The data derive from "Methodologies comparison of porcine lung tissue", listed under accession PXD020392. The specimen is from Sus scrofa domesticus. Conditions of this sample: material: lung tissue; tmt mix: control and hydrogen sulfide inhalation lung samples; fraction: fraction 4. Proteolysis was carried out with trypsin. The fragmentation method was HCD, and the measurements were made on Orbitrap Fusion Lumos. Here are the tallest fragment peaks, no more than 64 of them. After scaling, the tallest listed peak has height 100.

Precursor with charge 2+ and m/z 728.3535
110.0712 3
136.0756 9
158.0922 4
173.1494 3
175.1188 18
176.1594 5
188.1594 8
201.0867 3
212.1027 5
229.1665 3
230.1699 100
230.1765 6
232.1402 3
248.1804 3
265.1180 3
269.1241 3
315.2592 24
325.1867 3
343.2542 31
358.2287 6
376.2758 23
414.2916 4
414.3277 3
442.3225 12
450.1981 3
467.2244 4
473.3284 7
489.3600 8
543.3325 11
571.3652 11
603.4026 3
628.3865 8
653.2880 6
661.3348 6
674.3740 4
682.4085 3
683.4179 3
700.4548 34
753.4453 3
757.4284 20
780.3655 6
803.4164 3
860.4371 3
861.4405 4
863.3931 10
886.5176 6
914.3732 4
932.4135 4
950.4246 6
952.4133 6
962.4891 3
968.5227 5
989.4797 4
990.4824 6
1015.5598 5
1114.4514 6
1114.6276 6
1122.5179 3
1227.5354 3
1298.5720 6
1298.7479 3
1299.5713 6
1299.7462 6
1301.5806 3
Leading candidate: [TMT6plex]-LAEMEGEYER
Probability correct: 99%
Modifications: a TMT 6/10/11-plex tag on the N-terminus | Formula: C59[13C]4H99N14[15N]O22S | Monoisotopic mass: 1454.6914 Da | Error: +0.7 ppm | Backbone bonds with an ion: 8 of 9 | Measured neutral mass: 1454.692 Da
Assigned peaks: 136.0756 imm. Y; 158.0922 y1-NH3; 175.1188 y1; 230.1699 intact tag; 315.2592 a1; 343.2542 b1; 414.2916 b2; 450.1981 y3-NH3; 467.2244 y3; 543.3325 b3; 653.2880 y5; 674.3740 b4; 803.4164 b5; 860.4371 b6; 989.4797 b7
Likely co-fragmented peptide: [TMT6plex]-IVEGEPNLK[TMT6plex], charge 2, m/z 728.94; its peaks: 376.2758 y1; 442.3225 b2; 489.3600 y2; 571.3652 b3; 603.4026 y3; 628.3865 b4; 700.4548 y4; 757.4284 b5; 886.5176 y6; 968.5227 b7; 1015.5598 y7; 1114.6276 y8